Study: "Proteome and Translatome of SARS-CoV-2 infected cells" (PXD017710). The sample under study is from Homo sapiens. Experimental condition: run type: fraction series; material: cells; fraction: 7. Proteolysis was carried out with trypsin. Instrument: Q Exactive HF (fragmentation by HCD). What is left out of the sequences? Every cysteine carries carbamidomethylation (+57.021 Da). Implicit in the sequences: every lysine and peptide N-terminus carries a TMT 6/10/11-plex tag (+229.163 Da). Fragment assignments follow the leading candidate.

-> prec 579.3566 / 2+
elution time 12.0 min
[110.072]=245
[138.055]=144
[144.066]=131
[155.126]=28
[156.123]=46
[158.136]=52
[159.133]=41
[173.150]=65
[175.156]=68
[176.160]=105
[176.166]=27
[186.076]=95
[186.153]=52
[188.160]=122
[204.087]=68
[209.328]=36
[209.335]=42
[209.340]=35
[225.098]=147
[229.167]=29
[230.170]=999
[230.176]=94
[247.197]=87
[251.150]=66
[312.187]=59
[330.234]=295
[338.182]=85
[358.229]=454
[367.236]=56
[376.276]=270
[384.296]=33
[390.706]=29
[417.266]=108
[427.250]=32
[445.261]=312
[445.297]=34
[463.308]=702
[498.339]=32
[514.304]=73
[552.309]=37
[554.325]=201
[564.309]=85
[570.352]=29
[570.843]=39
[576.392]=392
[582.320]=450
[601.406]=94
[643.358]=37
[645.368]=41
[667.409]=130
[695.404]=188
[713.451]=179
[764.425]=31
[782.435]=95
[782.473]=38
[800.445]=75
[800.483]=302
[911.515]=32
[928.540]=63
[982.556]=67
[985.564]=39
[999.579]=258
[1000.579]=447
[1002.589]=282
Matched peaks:
imm(H): 110.072
internal SH: 225.098
intact tag: 230.170
internal HI: 251.150
a2+: 330.234
internal SHI: 338.182
b2+: 358.229
y1+: 376.276
a3+: 417.266
b3-H2O+: 427.250
b3+: 445.261
y2-H2O+: 445.297
y2+: 463.308
a4+: 554.325
b4-H2O+: 564.309
p-H2O++: 570.352
p-NH3++: 570.843
y3+: 576.392
b4+: 582.320
a5+: 667.409
b5+: 695.404
y4+: 713.451
b6-H2O+: 764.425
b6+: 782.435
y5-H2O+: 782.473
y5+: 800.483
Match: AGSHISK
Estimated confidence: more likely than not, 75%
Observed mass: 1156.699 Da